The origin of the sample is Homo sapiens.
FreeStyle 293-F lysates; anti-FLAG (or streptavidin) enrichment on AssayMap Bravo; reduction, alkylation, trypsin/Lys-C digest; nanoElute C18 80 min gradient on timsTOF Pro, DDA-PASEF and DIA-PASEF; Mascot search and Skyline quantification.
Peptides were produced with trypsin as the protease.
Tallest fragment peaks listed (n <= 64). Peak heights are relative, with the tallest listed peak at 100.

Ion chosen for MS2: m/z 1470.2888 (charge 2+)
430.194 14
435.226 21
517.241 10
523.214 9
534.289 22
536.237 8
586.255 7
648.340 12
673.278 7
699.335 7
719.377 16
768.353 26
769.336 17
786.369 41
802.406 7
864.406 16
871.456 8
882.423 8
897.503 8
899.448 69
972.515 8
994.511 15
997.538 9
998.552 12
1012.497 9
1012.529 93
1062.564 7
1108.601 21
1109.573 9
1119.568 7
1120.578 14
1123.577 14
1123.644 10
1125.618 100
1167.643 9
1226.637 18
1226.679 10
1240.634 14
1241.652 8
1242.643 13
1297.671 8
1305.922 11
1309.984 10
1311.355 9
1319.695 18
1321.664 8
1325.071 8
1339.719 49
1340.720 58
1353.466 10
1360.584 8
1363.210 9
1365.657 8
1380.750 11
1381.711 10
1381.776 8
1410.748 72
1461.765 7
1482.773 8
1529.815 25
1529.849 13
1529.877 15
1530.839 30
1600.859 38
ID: SENVQDLLLLDVAPLSLGLETAGGVMTAL (prob. 99%)
Calculated mass: 2938.5573 Da
Explained intensity: 67%
Backbone bonds with an ion: 16 of 28
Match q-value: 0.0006
From protein: Heat shock 70 kDa protein 1A (HSPA1A, P0DMV8)
Organism: Homo sapiens
Observed mass: 2938.563 Da
Specificity: one end was not made by the enzyme
Matched peaks:
m/z 430.194: b4
m/z 435.226: y4
m/z 534.289: y5
m/z 648.340: y7
m/z 673.278: b6
m/z 719.377: y8
m/z 768.353: b7-H2O
m/z 769.336: b7-NH3
m/z 786.369: b7
m/z 802.406: y9-H2O
m/z 871.456: a8
m/z 882.423: b8-NH3
m/z 899.448: b8
m/z 994.511: b9-H2O
m/z 1012.529: b9
m/z 1062.564: y11
m/z 1108.601: b10-NH3
m/z 1119.568: y12
m/z 1125.618: b10
m/z 1240.634: b11
m/z 1319.695: y14
m/z 1339.719: b12
m/z 1340.720: b12 M+1
m/z 1410.748: b13
m/z 1461.765: p-NH3++
m/z 1529.815: y16
m/z 1600.859: y17